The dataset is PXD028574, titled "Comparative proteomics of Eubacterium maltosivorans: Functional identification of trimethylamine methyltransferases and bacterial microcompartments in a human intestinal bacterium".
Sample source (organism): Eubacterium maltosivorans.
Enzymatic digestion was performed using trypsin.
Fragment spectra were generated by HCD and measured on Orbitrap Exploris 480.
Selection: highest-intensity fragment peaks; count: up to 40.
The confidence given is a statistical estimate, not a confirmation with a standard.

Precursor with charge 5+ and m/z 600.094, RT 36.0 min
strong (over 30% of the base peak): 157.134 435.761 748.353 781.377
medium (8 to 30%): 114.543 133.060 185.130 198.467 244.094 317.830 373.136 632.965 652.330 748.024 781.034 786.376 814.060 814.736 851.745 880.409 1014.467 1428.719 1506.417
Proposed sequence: AIDQEVVTLMHSTHMGCASDPESILRR - 0.90
Explained intensity: 73%
Source protein: Carbon monoxide dehydrogenase (cooS, A0A4P9CC47)
Species: Eubacterium maltosivorans
Neutral mass: 2995.434 Da
Residues whose order the peaks leave open: A1-I2, D3-E5, T8-L9, S12-T13, H14-M15, G16-D20, P21-R27
Explained peaks:
a2	157.134
b2	185.130
internal-DQ	244.094
internal-DQE	373.136
y7²⁺	435.761
y17³⁺	632.965
y12²⁺	652.330
y20³⁺	748.024
y20³⁺+i	748.353
y21³⁺	781.034
y14²⁺	786.376
y22³⁺	814.060
y16²⁺	880.409
y18²⁺	1014.467